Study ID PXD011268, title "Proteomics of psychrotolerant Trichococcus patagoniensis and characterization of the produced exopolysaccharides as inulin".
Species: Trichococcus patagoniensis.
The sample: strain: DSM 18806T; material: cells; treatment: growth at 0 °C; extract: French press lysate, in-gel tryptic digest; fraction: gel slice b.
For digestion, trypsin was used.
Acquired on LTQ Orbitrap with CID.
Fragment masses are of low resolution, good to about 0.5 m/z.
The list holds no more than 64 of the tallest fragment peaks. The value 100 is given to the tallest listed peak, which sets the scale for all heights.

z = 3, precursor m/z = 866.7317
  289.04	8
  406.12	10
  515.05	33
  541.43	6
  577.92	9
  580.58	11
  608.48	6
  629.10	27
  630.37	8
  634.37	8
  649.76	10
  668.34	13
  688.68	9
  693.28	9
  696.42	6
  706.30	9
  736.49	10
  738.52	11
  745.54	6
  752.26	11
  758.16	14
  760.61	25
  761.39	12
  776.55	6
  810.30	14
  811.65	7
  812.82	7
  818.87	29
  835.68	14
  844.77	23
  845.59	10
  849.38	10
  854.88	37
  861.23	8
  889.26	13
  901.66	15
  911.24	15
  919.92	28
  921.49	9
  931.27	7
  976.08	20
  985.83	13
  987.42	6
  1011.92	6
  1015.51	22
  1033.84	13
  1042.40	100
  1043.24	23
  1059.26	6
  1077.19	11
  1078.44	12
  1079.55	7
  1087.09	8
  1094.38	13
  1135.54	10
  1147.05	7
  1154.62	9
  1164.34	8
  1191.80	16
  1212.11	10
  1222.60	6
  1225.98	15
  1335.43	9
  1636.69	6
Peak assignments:
mz,ion
1042.40,b18++
515.05,y4
818.87,b14++
919.92,b16++
629.10,y5
976.08,y16++
911.24,b16-NH3++ or b16-H2O++
668.34,b12++
1094.38,b10
1033.84,b18-NH3++ or b18-H2O++
985.83,b17++
752.26,b13-H2O++
1077.19,y9 or b10-NH3
1335.43,b12
688.68,y11++
289.04,y2
861.23,y7
630.37,b6-H2O
1222.60,b11
1059.26,y9-H2O
1636.69,b14
Top hit: YKGLGEMDAEQLWDTTMNPENR, 99%
Modifications: none; Theoretical neutral mass: 2597.1526 Da; Cleavages seen: 10 of 21; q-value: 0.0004; Source protein: DNA gyrase subunit B (gyrB, A0A2T5IIJ3); Residues: 580-601